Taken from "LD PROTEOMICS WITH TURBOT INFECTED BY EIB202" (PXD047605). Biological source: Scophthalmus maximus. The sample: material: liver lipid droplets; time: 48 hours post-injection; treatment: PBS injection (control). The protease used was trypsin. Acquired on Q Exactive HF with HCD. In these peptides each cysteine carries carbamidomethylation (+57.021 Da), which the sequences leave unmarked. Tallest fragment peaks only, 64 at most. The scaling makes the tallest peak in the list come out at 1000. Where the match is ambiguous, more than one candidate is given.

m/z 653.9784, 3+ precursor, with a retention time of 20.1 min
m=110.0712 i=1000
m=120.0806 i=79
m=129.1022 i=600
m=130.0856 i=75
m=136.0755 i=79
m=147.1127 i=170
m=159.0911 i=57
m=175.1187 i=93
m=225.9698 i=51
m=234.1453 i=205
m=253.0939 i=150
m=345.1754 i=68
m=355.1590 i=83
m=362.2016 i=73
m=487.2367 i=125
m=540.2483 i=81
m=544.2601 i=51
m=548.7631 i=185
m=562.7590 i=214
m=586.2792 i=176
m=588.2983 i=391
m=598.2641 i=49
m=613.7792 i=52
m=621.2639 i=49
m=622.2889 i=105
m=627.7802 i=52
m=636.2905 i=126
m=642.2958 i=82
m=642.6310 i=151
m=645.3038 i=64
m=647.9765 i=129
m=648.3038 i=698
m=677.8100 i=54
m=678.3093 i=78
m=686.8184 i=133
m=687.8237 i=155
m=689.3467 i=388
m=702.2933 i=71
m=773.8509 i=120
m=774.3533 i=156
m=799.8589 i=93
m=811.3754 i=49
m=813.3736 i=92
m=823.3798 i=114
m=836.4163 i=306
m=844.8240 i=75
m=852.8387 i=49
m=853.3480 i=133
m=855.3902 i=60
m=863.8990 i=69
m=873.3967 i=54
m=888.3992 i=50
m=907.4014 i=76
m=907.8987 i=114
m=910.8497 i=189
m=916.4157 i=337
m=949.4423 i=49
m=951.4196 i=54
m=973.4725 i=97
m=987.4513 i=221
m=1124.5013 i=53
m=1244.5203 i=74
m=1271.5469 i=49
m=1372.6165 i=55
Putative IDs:
- KGEVGDWTNHFTPEQSK (prob. 99%)
Modified residues: none | Elemental formula: C86H126N24O29 | Calculated mass: 1958.9123 Da | Error: +0.6 ppm | Cleavages seen: 12 of 16 | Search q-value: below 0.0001 | Organism: Scophthalmus maximus | Stretches of unproven order: G2-E3, G5-D6, W7-T8, P13-E14
Ions assigned: immonium H at 110.0712, immonium F at 120.0806, y1-H2O at 129.1022, y1-NH3 at 130.0856, y1 at 147.1127, immonium W at 159.0911, y2 at 234.1453, y6(2+) at 345.1754, internal PEQ at 355.1590, y3 at 362.2016, y8(2+) at 487.2367, y9(2+) at 544.2601, b10(2+) at 562.7590, b6 at 586.2792, y5 at 588.2983, b11-NH3(2+) at 627.7802, b11(2+) at 636.2905, prec-H2O(3+) at 647.9765, prec-NH3(3+) at 648.3038, b12-H2O(2+) at 677.8100, b12-NH3(2+) at 678.3093, b12(2+) at 686.8184, y11(2+) at 687.8237, y6 at 689.3467, y13(2+) at 773.8509, y13(2+) 13C at 774.3533, b14(2+) at 799.8589, y14(2+) at 823.3798, y7 at 836.4163, b8-H2O at 855.3902, b15(2+) at 863.8990, b8 at 873.3967, b16(2+) at 907.4014, y16-NH3(2+) at 907.8987, y16(2+) at 916.4157, y8 at 973.4725, b9 at 987.4513, b10 at 1124.5013, b12 at 1372.6165